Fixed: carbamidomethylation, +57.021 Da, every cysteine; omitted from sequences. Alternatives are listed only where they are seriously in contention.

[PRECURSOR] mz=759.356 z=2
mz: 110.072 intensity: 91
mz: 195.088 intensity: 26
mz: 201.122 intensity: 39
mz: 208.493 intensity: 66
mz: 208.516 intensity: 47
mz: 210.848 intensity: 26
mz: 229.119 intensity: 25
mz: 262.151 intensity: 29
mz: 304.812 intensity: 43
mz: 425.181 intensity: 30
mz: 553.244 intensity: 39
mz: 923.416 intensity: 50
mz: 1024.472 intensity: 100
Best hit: EVAGHTEQLQM(+31.99)SR 85%
Chemical formula: C60H100N20O24S | Matched intensity: 70% | Source protein: Keratin, type I cytoskeletal 19 (KRT19, P08727) | Residues: 281-293 | Taxon: Homo sapiens
Annotation: 262.151 y2, 425.181 y3, 553.244 y4, 923.416 y7, 1024.472 y8, 229.119 b2, 201.122 a2, 195.088 GH internal, 110.072 H immonium

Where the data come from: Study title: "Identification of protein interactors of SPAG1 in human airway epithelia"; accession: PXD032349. The biological source of the sample is Homo sapiens. Protease used: trypsin. Run on Q Exactive HF, fragmented with HCD.